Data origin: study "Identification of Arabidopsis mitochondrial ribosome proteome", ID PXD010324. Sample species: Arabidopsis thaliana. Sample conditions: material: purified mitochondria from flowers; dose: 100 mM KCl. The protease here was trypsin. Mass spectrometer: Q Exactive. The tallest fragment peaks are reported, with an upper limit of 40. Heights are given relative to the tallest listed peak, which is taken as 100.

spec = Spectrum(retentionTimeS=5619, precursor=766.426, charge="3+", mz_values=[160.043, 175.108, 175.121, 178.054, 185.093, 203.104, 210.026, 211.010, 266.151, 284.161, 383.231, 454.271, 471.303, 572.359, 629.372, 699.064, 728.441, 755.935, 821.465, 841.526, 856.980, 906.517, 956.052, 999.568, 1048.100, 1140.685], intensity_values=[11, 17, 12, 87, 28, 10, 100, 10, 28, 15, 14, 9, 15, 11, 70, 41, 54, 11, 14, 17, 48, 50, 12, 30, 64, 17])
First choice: TTPSVVAMNQKGELLVGTPAKR 99%
Modifications: none | Chemical formula: C99H173N29O31S | Calculated monoisotopic mass: 2296.2573 Da | Explained intensity: 74% | Backbone bonds with an ion: 14 of 21 | Observed mass: 2296.256 Da
Assignments: a2 (175.108) | y1 (175.121) | b2-H2O (185.093) | b2 (203.104) | internal PSV-H2O (266.151) | internal PSV (284.161) | internal PSVV (383.231) | y4-NH3 (454.271) | y4 (471.303) | y5 (572.359) | y6 (629.372) | y20+++ (699.064) | y7 (728.441) | y14++ (755.935) | y15++ (821.465) | y8 (841.526) | y16++ (856.980) | y17++ (906.517) | y18++ (956.052) | y19++ (999.568) | y20++ (1048.100) | y11 (1140.685)